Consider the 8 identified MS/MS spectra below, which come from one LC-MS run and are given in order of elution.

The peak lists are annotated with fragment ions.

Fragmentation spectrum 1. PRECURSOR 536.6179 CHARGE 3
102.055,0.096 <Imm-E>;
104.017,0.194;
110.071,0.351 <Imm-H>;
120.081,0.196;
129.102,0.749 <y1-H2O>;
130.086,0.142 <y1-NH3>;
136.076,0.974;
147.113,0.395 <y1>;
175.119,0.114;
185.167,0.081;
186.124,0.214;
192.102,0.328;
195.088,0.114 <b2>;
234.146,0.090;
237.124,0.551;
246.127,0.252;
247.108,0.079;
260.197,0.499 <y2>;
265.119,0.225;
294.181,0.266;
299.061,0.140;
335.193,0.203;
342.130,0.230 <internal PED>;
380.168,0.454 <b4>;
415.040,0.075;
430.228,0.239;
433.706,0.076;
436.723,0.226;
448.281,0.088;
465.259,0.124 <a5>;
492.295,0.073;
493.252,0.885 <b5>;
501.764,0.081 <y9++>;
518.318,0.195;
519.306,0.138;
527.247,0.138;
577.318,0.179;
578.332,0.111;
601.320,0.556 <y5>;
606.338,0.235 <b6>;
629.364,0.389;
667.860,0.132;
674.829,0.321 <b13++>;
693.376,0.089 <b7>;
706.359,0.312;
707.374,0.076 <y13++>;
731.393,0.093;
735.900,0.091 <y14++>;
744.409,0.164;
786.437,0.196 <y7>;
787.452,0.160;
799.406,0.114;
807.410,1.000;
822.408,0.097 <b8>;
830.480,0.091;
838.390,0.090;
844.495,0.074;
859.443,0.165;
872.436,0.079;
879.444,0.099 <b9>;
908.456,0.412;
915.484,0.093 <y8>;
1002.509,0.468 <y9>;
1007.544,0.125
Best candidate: HGGQIISEGKPEDLK, probability 99%
PTMs: none
Explained intensity: 42%
Cleavages seen: 11 of 14
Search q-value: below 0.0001
Protein match: UvrABC system protein A (Celly_2782, F0RB22)
Position in protein: 572-586
Precursor neutral mass: 1606.832 Da
Probable co-eluting peptide: YTTEEITSK/2 at m/z 536.27, with y2 at 234.146; b2 at 265.119; y3 at 335.193; y4 at 448.281; y5 at 577.318; y6 at 706.359; y7 at 807.410; b7 at 838.390; y8 at 908.456

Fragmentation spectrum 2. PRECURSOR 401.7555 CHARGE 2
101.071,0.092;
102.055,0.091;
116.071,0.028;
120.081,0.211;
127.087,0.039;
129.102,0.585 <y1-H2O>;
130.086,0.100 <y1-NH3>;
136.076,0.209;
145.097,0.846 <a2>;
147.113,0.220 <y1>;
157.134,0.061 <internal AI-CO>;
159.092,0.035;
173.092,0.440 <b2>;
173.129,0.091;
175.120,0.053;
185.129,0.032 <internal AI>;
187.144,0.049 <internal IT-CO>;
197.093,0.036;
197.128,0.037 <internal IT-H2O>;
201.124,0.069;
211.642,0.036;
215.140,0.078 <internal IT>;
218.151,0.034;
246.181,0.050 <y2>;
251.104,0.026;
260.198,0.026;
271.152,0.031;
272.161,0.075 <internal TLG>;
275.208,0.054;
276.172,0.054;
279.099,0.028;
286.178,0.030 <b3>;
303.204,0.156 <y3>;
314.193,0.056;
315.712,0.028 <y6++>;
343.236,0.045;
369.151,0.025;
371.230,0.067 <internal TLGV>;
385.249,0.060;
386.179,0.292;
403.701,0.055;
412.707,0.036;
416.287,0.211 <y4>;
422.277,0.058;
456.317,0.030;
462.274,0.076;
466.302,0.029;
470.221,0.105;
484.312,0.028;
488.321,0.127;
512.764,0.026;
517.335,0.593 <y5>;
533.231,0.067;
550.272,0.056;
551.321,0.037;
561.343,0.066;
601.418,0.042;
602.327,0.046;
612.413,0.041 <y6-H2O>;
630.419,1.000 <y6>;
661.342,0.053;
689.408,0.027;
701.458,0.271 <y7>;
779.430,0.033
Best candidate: TAITLGVK, probability 99%
PTMs: none
Explained intensity: 65%
Cleavages seen: 7 of 7
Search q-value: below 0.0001
Protein match: Glucosamine-6-phosphate deaminase (Celly_2044, F0RDV5)
Position in protein: 202-209
Precursor neutral mass: 801.496 Da

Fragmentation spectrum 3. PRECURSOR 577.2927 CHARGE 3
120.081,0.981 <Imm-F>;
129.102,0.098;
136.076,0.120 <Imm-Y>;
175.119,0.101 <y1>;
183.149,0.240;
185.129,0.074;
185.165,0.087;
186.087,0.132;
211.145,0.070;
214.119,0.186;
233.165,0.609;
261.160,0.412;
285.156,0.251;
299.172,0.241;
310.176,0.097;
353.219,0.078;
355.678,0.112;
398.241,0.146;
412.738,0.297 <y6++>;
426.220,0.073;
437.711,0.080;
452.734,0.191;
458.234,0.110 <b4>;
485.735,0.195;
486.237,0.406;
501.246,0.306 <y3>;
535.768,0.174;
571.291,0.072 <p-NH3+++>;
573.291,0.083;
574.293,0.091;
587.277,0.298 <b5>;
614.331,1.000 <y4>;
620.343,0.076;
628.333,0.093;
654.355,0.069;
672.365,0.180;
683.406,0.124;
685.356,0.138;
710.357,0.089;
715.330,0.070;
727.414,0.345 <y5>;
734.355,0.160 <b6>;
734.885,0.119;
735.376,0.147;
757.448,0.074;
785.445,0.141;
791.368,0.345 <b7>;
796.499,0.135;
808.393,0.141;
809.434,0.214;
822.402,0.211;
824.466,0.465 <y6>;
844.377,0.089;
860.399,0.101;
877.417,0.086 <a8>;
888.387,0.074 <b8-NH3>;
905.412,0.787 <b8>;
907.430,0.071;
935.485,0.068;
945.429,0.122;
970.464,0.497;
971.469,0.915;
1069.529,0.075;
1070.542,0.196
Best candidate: SRVDEFGNPIIYYR isolated at M+1, probability 90%
PTMs: none
Explained intensity: 40%
Cleavages seen: 9 of 13
Precursor neutral mass: 1728.856 Da (M+1 peak)
Probable co-eluting peptide: FLVNAIVPYHFHNR/3 at m/z 576.31, with b2 at 261.160; y3 at 426.220; y4 at 573.291; y7 at 970.464; y8 at 1069.529

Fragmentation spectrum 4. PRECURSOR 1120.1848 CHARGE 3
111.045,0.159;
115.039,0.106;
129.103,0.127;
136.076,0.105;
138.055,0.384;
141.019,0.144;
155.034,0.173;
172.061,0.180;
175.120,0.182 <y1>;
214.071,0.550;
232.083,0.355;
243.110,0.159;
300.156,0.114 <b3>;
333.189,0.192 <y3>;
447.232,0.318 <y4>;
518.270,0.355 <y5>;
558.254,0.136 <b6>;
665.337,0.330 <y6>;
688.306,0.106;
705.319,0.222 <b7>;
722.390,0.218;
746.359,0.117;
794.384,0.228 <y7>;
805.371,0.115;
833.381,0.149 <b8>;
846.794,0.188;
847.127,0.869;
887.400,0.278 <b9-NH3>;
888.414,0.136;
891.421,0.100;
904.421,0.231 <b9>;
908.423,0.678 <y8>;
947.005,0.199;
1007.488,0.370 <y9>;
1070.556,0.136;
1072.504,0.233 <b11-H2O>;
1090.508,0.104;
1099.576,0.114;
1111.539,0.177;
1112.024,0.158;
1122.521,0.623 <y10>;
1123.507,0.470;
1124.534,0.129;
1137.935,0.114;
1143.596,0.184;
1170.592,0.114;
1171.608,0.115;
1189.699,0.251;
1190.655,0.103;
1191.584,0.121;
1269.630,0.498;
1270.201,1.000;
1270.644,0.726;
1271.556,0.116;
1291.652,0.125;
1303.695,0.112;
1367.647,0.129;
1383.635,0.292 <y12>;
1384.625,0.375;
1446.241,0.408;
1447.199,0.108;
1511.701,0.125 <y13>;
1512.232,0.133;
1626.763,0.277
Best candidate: DAISGNFQASVGTNQTAANQNFDVNEFANSAR, probability 99%
PTMs: none
Explained intensity: 32%
Cleavages seen: 16 of 31
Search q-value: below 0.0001
Protein match: TonB-dependent receptor plug (Celly_0153, F0RGG3)
Position in protein: 166-197
Precursor neutral mass: 3357.533 Da

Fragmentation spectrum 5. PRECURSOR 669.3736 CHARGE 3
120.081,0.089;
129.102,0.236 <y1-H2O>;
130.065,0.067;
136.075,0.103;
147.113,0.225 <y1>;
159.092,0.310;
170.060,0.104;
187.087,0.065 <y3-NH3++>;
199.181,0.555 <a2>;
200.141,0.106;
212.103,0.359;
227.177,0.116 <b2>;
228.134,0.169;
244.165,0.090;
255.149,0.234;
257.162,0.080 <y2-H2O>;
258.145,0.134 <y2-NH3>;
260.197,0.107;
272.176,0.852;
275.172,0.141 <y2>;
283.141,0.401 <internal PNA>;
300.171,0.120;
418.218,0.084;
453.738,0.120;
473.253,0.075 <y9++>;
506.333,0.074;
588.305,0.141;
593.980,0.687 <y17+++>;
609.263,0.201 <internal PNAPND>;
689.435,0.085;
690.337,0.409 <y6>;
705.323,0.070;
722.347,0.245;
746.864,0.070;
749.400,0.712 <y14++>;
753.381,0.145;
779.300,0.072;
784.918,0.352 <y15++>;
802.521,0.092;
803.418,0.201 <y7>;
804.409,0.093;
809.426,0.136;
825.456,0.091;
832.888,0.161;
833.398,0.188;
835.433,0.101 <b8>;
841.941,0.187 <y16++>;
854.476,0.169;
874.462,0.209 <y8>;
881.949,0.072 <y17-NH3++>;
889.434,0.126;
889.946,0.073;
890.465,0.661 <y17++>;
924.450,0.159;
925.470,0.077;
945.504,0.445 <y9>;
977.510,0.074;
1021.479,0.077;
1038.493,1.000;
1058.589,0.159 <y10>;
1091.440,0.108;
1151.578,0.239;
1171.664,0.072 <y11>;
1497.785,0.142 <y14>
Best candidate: LIPNAPNDLIAALGKDDQK, probability 99%
PTMs: none
Explained intensity: 50%
Cleavages seen: 12 of 18
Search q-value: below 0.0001
Protein match: Beta-lactamase (Celly_0476, F0R9I9)
Position in protein: 303-321
Precursor neutral mass: 2005.099 Da

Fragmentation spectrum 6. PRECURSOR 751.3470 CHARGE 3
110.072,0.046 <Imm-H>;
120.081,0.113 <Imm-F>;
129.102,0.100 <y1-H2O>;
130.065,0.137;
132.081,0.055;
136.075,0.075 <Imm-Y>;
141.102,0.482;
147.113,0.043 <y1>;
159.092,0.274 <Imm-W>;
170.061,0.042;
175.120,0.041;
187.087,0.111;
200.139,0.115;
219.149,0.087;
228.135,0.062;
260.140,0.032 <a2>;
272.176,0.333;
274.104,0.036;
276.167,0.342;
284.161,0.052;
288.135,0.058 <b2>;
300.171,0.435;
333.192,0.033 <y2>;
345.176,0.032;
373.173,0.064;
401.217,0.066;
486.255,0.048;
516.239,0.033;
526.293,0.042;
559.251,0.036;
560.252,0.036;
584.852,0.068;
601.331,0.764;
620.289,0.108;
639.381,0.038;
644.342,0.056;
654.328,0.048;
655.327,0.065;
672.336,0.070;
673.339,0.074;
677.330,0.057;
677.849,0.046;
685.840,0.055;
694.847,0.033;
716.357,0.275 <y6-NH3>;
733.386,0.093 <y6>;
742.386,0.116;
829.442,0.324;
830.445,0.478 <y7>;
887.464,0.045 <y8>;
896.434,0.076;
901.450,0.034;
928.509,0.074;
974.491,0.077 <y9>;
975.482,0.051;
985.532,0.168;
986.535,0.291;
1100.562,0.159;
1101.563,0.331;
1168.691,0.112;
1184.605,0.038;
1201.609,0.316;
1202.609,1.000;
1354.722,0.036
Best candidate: WTDFYHNQWSGPGLTEWK, probability 90%
PTMs: none
Explained intensity: 19%
Cleavages seen: 7 of 17
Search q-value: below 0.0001
Protein match: Beta-agarase (Celly_0445, F0R9F8)
Position in protein: 92-109
Precursor neutral mass: 2251.019 Da

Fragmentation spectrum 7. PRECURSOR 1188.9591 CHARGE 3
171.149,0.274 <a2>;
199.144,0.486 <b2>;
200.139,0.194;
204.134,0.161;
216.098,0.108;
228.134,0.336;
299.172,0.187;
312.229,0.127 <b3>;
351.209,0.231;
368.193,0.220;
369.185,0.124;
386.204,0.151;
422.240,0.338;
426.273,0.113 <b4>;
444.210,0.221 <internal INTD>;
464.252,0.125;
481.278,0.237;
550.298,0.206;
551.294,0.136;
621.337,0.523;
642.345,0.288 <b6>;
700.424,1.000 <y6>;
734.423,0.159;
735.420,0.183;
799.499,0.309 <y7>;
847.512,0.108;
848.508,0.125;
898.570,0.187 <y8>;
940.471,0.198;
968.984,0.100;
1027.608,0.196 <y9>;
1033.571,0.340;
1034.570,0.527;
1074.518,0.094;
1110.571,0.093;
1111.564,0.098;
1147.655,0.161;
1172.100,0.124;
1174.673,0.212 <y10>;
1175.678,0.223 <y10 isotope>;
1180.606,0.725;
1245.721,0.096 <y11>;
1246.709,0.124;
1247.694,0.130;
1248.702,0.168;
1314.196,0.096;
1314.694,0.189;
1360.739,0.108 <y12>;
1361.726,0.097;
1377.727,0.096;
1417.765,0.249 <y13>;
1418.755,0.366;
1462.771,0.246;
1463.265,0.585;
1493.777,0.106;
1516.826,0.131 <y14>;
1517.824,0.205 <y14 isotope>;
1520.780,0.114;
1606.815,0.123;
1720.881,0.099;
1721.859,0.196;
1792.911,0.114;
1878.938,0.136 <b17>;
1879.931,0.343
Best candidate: VVINTDPEAPFFKAADYGIVGDAFEVVPTLIEK, probability 90%
PTMs: none
Explained intensity: 32%
Cleavages seen: 14 of 32
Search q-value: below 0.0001
Protein match: Electron transfer flavoprotein alpha subunit (Celly_1954, F0RD75)
Position in protein: 281-313
Precursor neutral mass: 3563.855 Da
Probable co-eluting peptide: QVASISANNDETIGELIAQAFGK/2 at m/z 1188.61, with y2 at 204.134; b2 at 228.134; b3 at 299.172; b4 at 386.204; y4 at 422.240; y5 at 550.298; y6 at 621.337; y7 at 734.423; y8 at 847.512; y10 at 1033.571

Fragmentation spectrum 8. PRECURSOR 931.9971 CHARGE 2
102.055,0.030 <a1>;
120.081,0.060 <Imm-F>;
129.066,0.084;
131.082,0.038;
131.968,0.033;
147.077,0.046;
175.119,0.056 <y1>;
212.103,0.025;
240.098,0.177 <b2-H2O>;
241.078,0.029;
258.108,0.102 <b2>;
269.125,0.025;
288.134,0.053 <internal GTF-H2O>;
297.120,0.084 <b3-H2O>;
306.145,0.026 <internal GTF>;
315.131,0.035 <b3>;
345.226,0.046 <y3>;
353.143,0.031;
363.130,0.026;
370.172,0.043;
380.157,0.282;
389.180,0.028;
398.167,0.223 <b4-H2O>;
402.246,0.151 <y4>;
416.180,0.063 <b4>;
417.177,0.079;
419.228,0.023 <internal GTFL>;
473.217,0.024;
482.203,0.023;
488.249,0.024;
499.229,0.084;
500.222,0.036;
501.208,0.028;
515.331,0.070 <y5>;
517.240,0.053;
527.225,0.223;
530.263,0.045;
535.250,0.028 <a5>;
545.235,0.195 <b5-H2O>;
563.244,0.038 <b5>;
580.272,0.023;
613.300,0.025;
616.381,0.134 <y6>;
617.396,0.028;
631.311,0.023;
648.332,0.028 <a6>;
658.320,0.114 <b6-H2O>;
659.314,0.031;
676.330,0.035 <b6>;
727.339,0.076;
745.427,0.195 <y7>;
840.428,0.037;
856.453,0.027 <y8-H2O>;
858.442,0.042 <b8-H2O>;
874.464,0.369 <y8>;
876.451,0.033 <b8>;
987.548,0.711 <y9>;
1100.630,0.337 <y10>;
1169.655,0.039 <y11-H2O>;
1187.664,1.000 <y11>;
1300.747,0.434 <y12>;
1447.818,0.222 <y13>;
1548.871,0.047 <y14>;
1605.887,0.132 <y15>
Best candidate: EQGTFLSILEETLGGLR, probability 99%
PTMs: none
Explained intensity: 78%
Cleavages seen: 14 of 16
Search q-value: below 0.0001
Protein match: Xenobiotic-transporting ATPase (Celly_2560, F0RIN3)
Position in protein: 225-241
Precursor neutral mass: 1861.980 Da

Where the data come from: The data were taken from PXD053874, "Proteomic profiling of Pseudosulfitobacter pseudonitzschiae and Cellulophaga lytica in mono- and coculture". The study covers Cellulophaga lytica and Pseudosulfitobacter pseudonitzschiae. Experimental condition: material: cells from agar colonies; medium: RMAR agar (1.2% agar). Cleavage enzyme: trypsin. The peptide ions were fragmented by HCD; the mass spectrometer was Orbitrap Exploris 480.